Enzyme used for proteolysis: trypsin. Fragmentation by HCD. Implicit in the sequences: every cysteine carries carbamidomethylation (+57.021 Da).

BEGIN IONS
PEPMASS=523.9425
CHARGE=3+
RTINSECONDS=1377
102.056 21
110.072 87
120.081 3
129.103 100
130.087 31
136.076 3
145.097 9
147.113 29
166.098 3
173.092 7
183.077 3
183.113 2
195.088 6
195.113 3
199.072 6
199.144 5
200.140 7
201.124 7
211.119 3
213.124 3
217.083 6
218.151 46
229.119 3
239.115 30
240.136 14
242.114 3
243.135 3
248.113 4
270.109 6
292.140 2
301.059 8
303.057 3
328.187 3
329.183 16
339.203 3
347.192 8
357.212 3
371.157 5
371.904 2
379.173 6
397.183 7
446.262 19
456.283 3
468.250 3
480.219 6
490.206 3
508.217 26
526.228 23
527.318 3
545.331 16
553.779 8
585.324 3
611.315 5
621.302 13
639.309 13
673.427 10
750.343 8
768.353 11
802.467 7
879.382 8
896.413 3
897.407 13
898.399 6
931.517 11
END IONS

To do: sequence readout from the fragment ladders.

The neutral mass of the precursor (m/z 523.9425, 3+) is 1568.806 Da.

The y ions, taken from the C-terminus, build up from water plus a proton (19.018):
y1 147.113: +128.095 = K
y2 218.151: +71.038 = A
y3 347.192: +129.041 = E
y4 446.262: +99.070 = V
y5 545.331: +99.069 = V
y6 673.427: +128.096 = K
y7 802.467: +129.040 = E
y8 931.517: +129.050 = E
The last y ion falls 638.30 short of MH+, which corresponds to a stretch of undetermined residues

The b series goes from the N-terminus, and its starting value is a proton (1.007):
b2 239.115: +238.108 = a gap that could be H + T
b4 397.183: +158.068 = a gap that could be A + S, or G + T
b5 526.228: +129.045 = E
b6 639.309: +113.081 = L/I
b7 768.353: +129.044 = E
b8 897.407: +129.054 = E

So far the sequence reads <238.108><158.068>ELEEKVVEAK, with masses in place of the unread parts. L = Leu or Ile.

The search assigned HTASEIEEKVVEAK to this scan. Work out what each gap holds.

238.108: HT, 238.107 by calculation
158.068: AS, 158.069 by calculation
The whole peptide comes to 1568.805 Da, against 1568.806 measured.

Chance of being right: 0.99
Peak labels:
m/z 102.056: immonium E
m/z 110.072: immonium H
m/z 129.103: y1-H2O
m/z 130.087: y1-NH3
m/z 145.097: internal-TA-CO
m/z 147.113: y1
m/z 173.092: internal-TA
m/z 199.072: internal-SE-H2O
m/z 199.144: internal-VV
m/z 200.140: y2-H2O
m/z 201.124: y2-NH3
m/z 211.119: a2
m/z 217.083: internal-SE
m/z 218.151: y2
m/z 229.119: internal-VE
m/z 239.115: b2
m/z 243.135: internal-EI
m/z 292.140: b3-H2O
m/z 328.187: internal-VVE
m/z 329.183: y3-H2O
m/z 339.203: internal-EKV-H2O
m/z 347.192: y3
m/z 357.212: internal-EKV
m/z 379.173: b4-H2O
m/z 397.183: b4
m/z 446.262: y4
m/z 456.283: internal-EKVV
m/z 508.217: b5-H2O
m/z 526.228: b5
m/z 527.318: y5-H2O
m/z 545.331: y5
m/z 553.779: b10-H2O²⁺
m/z 611.315: a6
m/z 621.302: b6-H2O
m/z 639.309: b6
m/z 673.427: y6
m/z 750.343: b7-H2O
m/z 768.353: b7
m/z 802.467: y7
m/z 879.382: b8-H2O
m/z 897.407: b8
m/z 931.517: y8